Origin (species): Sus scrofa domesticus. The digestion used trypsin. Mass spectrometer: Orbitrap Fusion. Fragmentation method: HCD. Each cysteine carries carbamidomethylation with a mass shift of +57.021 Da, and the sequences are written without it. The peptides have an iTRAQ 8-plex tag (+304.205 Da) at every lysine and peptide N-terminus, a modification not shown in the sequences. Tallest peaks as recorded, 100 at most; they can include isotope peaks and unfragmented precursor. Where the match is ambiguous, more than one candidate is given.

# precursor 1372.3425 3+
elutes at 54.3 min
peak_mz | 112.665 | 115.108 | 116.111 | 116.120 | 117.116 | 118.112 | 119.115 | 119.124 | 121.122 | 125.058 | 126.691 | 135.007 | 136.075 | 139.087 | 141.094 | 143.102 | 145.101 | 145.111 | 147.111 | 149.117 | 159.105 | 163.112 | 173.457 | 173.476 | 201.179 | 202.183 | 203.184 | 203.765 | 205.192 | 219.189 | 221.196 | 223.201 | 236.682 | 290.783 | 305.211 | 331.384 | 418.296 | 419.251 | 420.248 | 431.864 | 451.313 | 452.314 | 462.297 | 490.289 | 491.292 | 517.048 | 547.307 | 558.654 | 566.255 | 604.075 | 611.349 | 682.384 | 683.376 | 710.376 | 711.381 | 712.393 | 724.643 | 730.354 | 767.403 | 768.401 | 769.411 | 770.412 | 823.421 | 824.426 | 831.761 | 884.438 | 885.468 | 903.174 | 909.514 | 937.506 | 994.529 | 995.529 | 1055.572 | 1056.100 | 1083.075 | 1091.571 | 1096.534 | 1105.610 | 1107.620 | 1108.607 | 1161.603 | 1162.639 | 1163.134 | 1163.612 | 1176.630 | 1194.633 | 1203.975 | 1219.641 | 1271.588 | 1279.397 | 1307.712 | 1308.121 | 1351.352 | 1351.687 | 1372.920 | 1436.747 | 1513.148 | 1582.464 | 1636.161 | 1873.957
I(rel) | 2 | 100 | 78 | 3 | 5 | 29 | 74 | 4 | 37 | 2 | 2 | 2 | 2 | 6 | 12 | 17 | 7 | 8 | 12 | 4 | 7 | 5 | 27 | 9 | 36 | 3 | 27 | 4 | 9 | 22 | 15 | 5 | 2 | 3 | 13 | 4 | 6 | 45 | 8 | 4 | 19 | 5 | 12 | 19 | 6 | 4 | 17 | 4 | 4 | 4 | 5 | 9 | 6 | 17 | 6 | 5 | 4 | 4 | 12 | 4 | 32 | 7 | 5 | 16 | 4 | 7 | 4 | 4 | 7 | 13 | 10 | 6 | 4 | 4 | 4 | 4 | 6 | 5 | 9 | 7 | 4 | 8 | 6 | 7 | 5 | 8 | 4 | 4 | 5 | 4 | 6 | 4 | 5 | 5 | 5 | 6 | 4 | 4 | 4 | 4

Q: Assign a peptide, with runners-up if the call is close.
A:
* NAGYGGLGLSIEGPSKVDINCEDM[+15.9949]EDGTCK | 0.99

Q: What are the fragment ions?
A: 115.108 -> reporter ion | 116.111 -> reporter ion | 116.120 -> reporter ion | 117.116 -> reporter ion | 118.112 -> reporter ion | 119.115 -> reporter ion | 121.122 -> reporter ion | 136.075 -> imm Y | 305.211 -> cleaved tag | 419.251 -> b_1 | 451.313 -> y_1 | 452.314 -> y_1 iso1 | 462.297 -> a_2 | 490.289 -> b_2 | 491.292 -> b_2 iso1 | 547.307 -> b_3 | 611.349 -> y_2 | 710.376 -> b_4 | 711.381 -> b_4 iso1 | 712.393 -> y_3 | 767.403 -> b_5 | 768.401 -> b_5 iso1 | 769.411 -> y_4 | 770.412 -> y_4 iso1 | 824.426 -> b_6 | 884.438 -> y_5 | 937.506 -> b_7 | 994.529 -> b_8 | 995.529 -> b_8 iso1 | 1055.572 -> b_16^2+ | 1107.620 -> b_9 | 1162.639 -> b_18^2+ | 1163.134 -> b_18^2+ iso1 | 1176.630 -> b_10-H2O | 1194.633 -> b_10 | 1307.712 -> b_11 | 1436.747 -> b_12